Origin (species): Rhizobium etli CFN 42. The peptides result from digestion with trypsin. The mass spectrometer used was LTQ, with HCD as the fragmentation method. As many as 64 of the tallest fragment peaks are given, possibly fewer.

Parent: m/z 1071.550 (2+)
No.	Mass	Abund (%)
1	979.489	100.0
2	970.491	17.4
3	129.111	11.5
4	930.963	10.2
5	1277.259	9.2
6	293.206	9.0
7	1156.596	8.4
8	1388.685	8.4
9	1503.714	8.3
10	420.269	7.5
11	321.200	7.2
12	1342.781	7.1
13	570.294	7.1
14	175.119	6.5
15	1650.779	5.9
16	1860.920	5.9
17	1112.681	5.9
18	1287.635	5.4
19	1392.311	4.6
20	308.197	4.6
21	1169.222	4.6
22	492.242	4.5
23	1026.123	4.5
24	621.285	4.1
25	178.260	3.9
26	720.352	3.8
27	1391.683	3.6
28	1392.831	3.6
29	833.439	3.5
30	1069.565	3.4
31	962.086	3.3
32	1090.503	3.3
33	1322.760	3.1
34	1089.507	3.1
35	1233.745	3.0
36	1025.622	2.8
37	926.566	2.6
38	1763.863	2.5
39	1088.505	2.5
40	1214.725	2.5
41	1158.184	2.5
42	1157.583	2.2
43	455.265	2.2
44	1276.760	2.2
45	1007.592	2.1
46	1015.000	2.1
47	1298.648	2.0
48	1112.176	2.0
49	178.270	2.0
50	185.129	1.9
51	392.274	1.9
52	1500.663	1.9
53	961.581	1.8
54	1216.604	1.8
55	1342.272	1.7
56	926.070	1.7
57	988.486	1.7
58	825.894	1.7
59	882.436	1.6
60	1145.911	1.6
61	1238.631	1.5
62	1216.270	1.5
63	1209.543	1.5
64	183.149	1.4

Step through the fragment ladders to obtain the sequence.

The precursor, m/z 1071.550 with charge state 2+, has neutral mass 2141.085 Da.

Stepping through the y ions from the C-terminus, beginning from water plus a proton (19.018):
y1 175.119: +156.101 = R
y? 492.242: +317.123 = a gap (could be M + W, in either order)
y? 621.285: +129.043 = E
y? 720.352: +99.067 = V
y? 833.439: +113.087 = L/I
y? 970.491: +137.052 = H
y? 1069.565: +99.074 = V
y? 1156.596: +87.031 = S
y? 1287.635: +131.039 = M
y? 1388.685: +101.050 = T
y? 1503.714: +115.029 = D
y? 1650.779: +147.065 = F
y? 1763.863: +113.084 = L/I
y? 1860.920: +97.057 = P
Taking the last y ion from MH+ leaves 281.17 = a stretch that the mass alone does not identify

Sequence with mass gaps: [gap 281.17]PLFDTMSVHLVE[gap 317.123]R. Any L could be I.

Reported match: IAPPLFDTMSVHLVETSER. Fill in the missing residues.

Gap 281.17 -> IAP (281.174)
Gap 317.123 -> TSE (317.122)
Calculated mass 2141.083 Da; observed 2141.085 Da.

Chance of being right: 0.99
Peak annotations:
- 175.119: y1
- 492.242: y4
- 621.285: y5
- 720.352: y6
- 833.439: y7
- 970.491: y8
- 1069.565: y9
- 1156.596: y10
- 1287.635: y11
- 1388.685: y12
- 1503.714: y13
- 1650.779: y14
- 825.894: y14^2
- 1763.863: y15
- 882.436: y15^2
- 1860.920: y16
- 930.963: y16^2
- 979.489: y17^2
- 1015.000: y18^2
- 185.129: b2
- 570.294: y10-NH3^2
- 308.197: int(PPL)
- 455.265: int(PPLF)